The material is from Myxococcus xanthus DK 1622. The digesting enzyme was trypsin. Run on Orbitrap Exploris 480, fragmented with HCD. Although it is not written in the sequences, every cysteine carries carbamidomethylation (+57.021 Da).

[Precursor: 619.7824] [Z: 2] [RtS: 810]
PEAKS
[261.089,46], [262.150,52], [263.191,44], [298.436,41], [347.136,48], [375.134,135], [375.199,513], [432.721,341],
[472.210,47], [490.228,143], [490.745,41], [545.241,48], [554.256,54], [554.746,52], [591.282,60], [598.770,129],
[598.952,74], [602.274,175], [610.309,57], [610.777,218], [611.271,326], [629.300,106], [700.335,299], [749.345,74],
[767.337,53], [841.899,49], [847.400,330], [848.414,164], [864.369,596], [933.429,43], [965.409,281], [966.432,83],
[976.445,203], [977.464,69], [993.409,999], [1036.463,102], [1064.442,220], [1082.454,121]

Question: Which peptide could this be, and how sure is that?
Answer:
- GGMEFARDEAR | 99%

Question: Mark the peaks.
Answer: 261.089 -> internal ME; 375.134 -> b4; 375.199 -> y3; 432.721 -> y7²⁺; 472.210 -> y4-H2O; 490.228 -> y4; 554.256 -> y9-NH3²⁺; 591.282 -> y10²⁺; 610.777 -> precursor-H2O²⁺; 611.271 -> precursor-NH3²⁺; 629.300 -> y5-NH3; 700.335 -> y6-NH3; 749.345 -> b7; 847.400 -> y7-NH3; 864.369 -> b8; 976.445 -> y8-NH3; 993.409 -> b9; 1064.442 -> b10

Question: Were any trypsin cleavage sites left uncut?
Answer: The chain stayed uncut after R7, which makes 1.